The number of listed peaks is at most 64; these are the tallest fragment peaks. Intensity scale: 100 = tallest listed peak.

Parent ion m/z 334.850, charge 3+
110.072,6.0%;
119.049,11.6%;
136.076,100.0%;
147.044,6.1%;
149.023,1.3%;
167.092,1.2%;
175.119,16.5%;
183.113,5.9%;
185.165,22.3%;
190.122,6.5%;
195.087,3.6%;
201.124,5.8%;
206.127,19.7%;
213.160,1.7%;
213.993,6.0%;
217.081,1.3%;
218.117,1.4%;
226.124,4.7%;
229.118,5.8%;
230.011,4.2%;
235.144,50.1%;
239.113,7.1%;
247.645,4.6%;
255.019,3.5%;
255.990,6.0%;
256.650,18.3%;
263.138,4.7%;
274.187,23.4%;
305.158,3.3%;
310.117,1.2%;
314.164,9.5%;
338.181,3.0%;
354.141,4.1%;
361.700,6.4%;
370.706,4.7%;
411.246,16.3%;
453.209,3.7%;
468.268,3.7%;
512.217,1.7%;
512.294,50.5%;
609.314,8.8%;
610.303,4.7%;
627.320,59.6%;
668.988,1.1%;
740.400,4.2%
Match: YVIDTHVR (very high)
PTMs: none; Monoisotopic mass: 1001.5294 Da; Intensity explained: 86%; Bond coverage: 6 of 7; Protein: Cell adhesion molecule CEACAM21 (CEACAM21, Q3KPI0); Residues: 82-89
Fragment matches: immonium H 110.07, immonium Y 136.08, y1 175.12, VI-CO internal 185.17, ID-CO internal 201.12, y3++ 206.13, VI internal 213.16, DT internal 217.08, ID internal 229.12, a2 235.14, TH internal 239.11, y4-H2O++ 247.65, y4++ 256.65, b2 263.14, y2 274.19, y5-H2O++ 305.16, y5++ 314.16, THV internal 338.18, DTH internal 354.14, y6-H2O++ 361.70, y6++ 370.71, y3 411.25, DTHV internal 453.21, y4 512.29, y5-H2O 609.31, y5 627.32, y6 740.40

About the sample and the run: The sample material stems from Homo sapiens. Which fragmentation method? HCD.